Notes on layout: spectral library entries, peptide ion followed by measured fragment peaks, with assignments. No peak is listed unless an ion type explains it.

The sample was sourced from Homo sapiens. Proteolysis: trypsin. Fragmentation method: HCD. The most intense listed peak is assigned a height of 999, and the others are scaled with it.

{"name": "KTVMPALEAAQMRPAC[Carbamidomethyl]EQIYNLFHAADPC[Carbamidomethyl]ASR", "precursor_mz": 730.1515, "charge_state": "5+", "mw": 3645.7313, "m_z": [1131.499,1006.992,984.430,969.441,941.516,926.429,902.749,879.070,878.438,870.478,847.366,836.381,817.892,776.333,761.348,741.434,714.881,714.380,679.821,628.349,590.272,492.721,471.259,460.260,435.742,355.161,278.114,243.134,228.135,215.139,201.124,175.119,173.129,169.098,141.102,136.076,120.081,110.072,104.053,102.056,101.072], "intensity": [183,185,308,178,189,302,345,272,91,335,340,181,177,187,434,409,103,101,148,657,999,301,99,320,111,90,97,138,146,149,530,268,199,132,92,486,643,261,131,366,212], "label": ["y10","b18 2+","y9","y25 3+","b9","y24 3+","y23 3+","y22 3+","b16 2+","b8","y8","y21 3+","y14 2+","y7","y13 2+","b7","b13 2+ 13C","b13 2+","y12 2+","b6","y5","y9 2+","b9 2+","b4","b8 2+","internal-AADP","internal-YN","internal-LE","internal-NL","internal-LE-CO","internal-TV","y1","internal-TV-CO","internal-PA","internal-PA-CO","Y immonium","F immonium","H immonium","M immonium","E immonium","Q immonium"]}
Est. probability: 0.99

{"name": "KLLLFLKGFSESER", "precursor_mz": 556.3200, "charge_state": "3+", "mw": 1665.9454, "m_z": [1312.692,1199.611,1052.545,939.457,921.448,811.360,769.935,754.337,728.510,713.392,711.478,704.386,700.517,656.850,615.423,607.270,600.309,598.397,587.430,550.648,550.321,526.775,520.235,487.329,470.231,468.354,461.718,457.317,451.328,440.361,391.195,374.245,355.271,340.259,338.245,337.259,327.276,261.160,242.187,233.165,227.176,225.160,224.176,217.082,214.192,205.098,199.181,177.103,175.119,158.093,120.081], "intensity": [27,86,109,316,13,999,337,161,96,435,10,19,30,223,101,280,261,21,28,172,12,82,62,70,202,39,22,24,34,20,109,207,48,69,29,27,29,83,128,80,218,67,36,10,24,10,153,39,98,12,150], "label": ["y11","y10","y9","y8","y8-H2O","y7","y13 2+","y6","b6","y12 2+","b6-NH3","y12-H2O 2+","a6","y11 2+","b5","y5","y10 2+","b5-NH3","a5","prec-NH3 3+","prec-H2O 3+","y9 2+","y4","internal-LLLF","y8 2+","b4","y8-NH3 2+","b8 2+","b4-NH3","a4","y3","internal-LLF","b3","internal-LLL","b3-NH3","b3-H2O","a3","internal-LF","b2","internal-LF-CO","internal-LL","b2-NH3","b2-H2O","internal-SE","a2","internal-GF","internal-LL-CO","internal-GF-CO","y1","y1-NH3","F immonium"]}
Est. probability: 0.90